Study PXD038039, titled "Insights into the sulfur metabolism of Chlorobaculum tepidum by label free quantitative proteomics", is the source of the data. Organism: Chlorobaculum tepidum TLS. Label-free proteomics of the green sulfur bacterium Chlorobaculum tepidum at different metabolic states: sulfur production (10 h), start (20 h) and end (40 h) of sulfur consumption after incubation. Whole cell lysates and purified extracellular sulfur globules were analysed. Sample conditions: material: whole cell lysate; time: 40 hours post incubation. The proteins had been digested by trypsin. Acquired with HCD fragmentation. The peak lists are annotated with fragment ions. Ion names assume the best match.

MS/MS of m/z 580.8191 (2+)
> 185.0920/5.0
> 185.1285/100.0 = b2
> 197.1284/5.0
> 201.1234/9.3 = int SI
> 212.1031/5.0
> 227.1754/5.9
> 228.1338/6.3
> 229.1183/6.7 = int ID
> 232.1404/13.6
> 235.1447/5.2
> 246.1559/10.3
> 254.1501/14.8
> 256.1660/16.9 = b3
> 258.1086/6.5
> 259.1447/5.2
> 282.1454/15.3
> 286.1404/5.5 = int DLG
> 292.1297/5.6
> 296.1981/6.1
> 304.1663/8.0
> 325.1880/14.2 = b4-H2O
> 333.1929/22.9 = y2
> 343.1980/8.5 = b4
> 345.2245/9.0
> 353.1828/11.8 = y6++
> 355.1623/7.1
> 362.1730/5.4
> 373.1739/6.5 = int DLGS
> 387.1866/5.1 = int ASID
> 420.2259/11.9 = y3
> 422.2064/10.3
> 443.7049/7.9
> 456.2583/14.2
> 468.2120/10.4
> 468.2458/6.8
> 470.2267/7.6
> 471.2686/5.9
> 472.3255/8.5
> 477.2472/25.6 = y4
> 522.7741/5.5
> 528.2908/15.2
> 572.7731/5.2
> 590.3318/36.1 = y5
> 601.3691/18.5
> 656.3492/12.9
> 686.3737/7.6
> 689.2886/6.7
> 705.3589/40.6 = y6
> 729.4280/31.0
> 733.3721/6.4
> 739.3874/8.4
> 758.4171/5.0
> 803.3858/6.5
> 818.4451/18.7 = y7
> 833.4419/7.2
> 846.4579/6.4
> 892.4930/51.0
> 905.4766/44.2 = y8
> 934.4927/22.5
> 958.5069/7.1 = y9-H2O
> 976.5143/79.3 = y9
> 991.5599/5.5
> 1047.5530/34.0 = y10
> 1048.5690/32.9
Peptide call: LAASIDLGSWK
Confidence: 0.99
Modified residues: none
Elemental formula: C53H85N13O16
Calculated mass: 1159.6237 Da
Share of listed intensity explained: 52%
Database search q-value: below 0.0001
Observed mass: 1159.624 Da
Residues the ladder does not order: W10-K11
Probable co-eluting peptide: LGVYQELLAR, 2+, precursor 581.34. Ions: y2 (246.1559), y4 (472.3255), y5 (601.3691), y6 (729.4280), y7 (892.4930), y8 (991.5599)